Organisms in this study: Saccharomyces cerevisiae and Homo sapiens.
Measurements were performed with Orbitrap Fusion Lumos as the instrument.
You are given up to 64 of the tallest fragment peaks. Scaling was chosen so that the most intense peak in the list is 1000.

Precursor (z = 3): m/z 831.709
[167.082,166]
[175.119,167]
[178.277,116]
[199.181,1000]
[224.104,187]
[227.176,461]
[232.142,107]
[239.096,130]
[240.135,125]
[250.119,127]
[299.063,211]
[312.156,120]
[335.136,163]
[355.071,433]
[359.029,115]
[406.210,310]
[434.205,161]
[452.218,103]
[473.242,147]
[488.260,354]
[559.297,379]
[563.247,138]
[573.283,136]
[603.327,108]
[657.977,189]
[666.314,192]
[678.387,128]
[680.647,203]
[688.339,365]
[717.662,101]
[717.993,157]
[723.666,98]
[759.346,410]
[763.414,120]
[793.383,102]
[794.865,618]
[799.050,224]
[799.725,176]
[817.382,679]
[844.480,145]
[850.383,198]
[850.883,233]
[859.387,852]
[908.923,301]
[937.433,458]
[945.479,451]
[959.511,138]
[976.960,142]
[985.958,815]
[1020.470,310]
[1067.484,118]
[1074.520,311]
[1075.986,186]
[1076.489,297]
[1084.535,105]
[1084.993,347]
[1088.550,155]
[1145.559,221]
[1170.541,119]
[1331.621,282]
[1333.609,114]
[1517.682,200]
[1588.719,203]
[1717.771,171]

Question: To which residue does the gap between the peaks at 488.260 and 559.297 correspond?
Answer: Gap 71.037: alanine (A), residue mass 71.037.

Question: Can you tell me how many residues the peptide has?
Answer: 24 residues in total.

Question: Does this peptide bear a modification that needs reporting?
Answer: Yes, this peptide carries phosphorylation on S4.

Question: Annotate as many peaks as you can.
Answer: y1 +R at 175.119; y2 +G at 232.142; y5 +GAQ at 488.260; y6 +A at 559.297; y7 +E at 688.339; y8 +E at 817.382; y9 +K at 945.479; y9++ at 473.242; y10 +E at 1074.520; y11 +A at 1145.559; y11++ at 573.283; y13 +GE at 1331.621; y13++ at 666.314; y15 +GE at 1517.682; y15++ at 759.346; y16 +A at 1588.719; y16++ at 794.865; y17 +E at 1717.771; y17++ at 859.387; y18++ +V at 908.923; y19++ +G at 937.433; y20++ +P at 985.958; b2 +LL at 227.176; y17-H2O++ at 850.383; y20-H2O++ at 976.960; y21-H3PO4++ at 1020.470; y22-H3PO4++ at 1084.993; b7-H3PO4 at 678.387; a2 at 199.181; p-H3PO4+++ at 799.050; y17-H2O++ 13C at 850.883

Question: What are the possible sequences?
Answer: LLES[+79.9663]PGVEAGEGEAEKEEAGAQGR - 0.99

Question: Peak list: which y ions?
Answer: y1, y2, y5, y6, y7, y8, y9, y10, y11, y13, y15, y16, y17, y18, y19 and y20.

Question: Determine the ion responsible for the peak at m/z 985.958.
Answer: m/z 985.958 is assigned as y20++, that is, the last 20 residues (PGVEAGEGEAEKEEAGAQGR), charge 2+.

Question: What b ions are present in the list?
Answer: b2.

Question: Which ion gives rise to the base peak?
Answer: mz=199.181; ion=a2; description=the first 2 residues (LL), charge 1+, minus CO